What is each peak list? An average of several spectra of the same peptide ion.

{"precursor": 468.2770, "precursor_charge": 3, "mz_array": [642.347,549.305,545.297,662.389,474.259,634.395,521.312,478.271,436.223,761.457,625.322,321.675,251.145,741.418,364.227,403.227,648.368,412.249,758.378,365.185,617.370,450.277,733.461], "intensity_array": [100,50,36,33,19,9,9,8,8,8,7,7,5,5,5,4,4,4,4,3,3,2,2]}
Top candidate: IHLNALVPAAVER 99%
Modifications: none
Explained intensity: 97%
Order not fixed by the main ion series: I1-H2, V11-R13
Fragment annotation:
m/z 642.347: y6
m/z 549.305: b5
m/z 545.297: y5
m/z 662.389: b6
m/z 474.259: y4
m/z 634.395: a6
m/z 521.312: a5
m/z 478.271: b4
m/z 436.223: int. HLNA
m/z 761.457: b7
m/z 625.322: y6-NH3
m/z 321.675: y6++
m/z 251.145: b2
m/z 741.418: y7
m/z 364.227: b3
m/z 403.227: y3
m/z 412.249: int. LNAL
m/z 365.185: int. HLN
m/z 450.277: a4
m/z 733.461: a7

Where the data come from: The sample material stems from Zea mays. Fragmentation used: CID.